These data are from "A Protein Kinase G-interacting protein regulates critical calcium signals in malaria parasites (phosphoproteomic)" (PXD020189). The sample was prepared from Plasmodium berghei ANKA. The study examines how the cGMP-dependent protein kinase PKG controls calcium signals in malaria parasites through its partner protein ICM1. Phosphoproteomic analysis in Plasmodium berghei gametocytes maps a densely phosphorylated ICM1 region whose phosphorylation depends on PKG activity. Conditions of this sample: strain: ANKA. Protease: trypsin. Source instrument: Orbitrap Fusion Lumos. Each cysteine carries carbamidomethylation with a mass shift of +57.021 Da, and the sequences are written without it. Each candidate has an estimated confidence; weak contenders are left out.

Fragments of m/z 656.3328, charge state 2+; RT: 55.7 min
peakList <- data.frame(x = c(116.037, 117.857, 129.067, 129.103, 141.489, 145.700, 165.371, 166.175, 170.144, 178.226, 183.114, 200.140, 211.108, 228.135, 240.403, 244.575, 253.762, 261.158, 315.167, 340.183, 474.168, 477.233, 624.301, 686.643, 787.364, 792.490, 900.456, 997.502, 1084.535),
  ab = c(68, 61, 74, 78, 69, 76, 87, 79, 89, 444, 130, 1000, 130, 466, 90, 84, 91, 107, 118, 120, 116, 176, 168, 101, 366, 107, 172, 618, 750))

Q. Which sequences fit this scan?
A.
1) NISPLYFSENK | very strong

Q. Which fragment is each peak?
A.
| m/z | ion |
|---|---|
| 200.140 | a2 |
| 1084.535 | y9 |
| 997.502 | y8 |
| 228.135 | b2 |
| 787.364 | y6 |
| 477.233 | y4 |
| 900.456 | y7 |
| 624.301 | y5 |
| 211.108 | b2-NH3 |
| 315.167 | b3 |
| 261.158 | y2 |
| 129.103 | y1-H2O |

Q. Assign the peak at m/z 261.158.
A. Peak at m/z 261.158, assigned y2: the last 2 residues (NK), charge 1+.

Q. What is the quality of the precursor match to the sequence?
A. Theory gives m/z 656.3326; the error is then +0.3 ppm.

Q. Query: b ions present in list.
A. b2 and b3.

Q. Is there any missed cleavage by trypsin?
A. No missed sites.